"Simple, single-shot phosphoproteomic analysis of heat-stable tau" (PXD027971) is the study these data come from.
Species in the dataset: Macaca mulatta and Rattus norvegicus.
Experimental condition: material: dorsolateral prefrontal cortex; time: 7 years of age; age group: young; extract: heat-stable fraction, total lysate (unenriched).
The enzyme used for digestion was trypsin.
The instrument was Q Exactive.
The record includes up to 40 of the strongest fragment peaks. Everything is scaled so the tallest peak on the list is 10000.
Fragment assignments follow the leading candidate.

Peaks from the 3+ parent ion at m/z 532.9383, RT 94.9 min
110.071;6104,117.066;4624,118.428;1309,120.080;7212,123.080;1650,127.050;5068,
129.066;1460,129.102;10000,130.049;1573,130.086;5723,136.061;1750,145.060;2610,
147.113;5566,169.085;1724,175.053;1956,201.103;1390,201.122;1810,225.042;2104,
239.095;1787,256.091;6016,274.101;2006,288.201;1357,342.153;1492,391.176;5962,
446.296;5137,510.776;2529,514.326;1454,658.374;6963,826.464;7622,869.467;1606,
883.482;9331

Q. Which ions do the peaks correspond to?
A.
- 110.071: immonium H
- 117.066: a2
- 120.080: immonium F
- 127.050: b2-H2O
- 129.102: y1-H2O
- 130.086: y1-NH3
- 145.060: b2
- 147.113: y1
- 201.122: int. IS
- 256.091: b3-H2O
- 274.101: b3
- 342.153: int. GFH
- 446.296: y4
- 510.776: y10^2
- 658.374: y6
- 826.464: y8
- 883.482: y9

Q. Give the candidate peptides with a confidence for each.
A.
#1 GSEVGFHGPAPDISVK [99%]

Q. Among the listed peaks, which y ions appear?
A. y1, y4, y6, y8, y9 and y10.

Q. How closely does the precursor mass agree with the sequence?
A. The error is -0.8 ppm, given a calculated m/z of 532.9387.